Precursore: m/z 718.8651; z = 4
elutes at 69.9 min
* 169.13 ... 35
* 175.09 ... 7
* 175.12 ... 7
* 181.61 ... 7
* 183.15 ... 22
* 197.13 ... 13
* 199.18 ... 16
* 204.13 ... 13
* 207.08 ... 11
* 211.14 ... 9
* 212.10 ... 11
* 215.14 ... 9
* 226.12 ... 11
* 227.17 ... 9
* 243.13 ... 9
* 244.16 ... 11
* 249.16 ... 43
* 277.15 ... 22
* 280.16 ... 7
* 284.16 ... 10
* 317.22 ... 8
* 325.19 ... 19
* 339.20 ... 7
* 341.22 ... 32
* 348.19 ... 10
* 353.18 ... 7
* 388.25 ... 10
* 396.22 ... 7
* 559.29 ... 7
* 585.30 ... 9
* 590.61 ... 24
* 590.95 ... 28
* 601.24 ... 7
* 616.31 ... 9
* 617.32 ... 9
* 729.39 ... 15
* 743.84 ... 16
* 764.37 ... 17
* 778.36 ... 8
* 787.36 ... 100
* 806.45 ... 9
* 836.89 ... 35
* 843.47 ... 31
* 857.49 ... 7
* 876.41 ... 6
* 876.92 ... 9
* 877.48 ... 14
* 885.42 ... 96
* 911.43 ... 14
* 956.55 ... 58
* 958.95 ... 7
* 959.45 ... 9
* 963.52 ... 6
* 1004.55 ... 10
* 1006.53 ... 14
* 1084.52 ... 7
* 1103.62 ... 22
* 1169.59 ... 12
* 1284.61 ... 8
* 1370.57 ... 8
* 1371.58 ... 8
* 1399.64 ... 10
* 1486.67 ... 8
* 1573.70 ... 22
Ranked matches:
  VKPQVYAGLFPVSSDDYEAFRDALGK (prob. 99%)
PTMs: none
Elemental formula: C132H198N32O40
Error: -4.5 ppm
Matched intensity: 66%
Backbone bonds with an ion: 15 of 25
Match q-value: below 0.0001
Peak annotations: y14++ (787.36); y16++ (885.42); b9 (956.55); y15++ (836.89); internal PV-CO (169.13); b8 (843.47); y16+++ isotope (590.95); y16+++ (590.61); b10 (1103.62); y14 (1573.70); internal PQV (325.19); y13++ (743.84); y8 (877.48); y9 (1006.53); internal PV (197.13); y2 (204.13); y10 (1169.59); internal PQ (226.12); y4 (388.25); internal PVS (284.16); y12 (1399.64); y7 (806.45); b2-NH3 (211.14); y17++ isotope (959.45); internal PQVYAG (616.31); y10++ (585.30); y16-H2O++ isotope (876.92); y13 (1486.67); y11 (1284.61); y3 (317.22); internal PVSSDD (601.24); internal PQVYA (559.29); y17++ (958.95); y16-H2O++ (876.41)

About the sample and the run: Proteins were proteolysed with trypsin. Instrument: Orbitrap Fusion Lumos, HCD.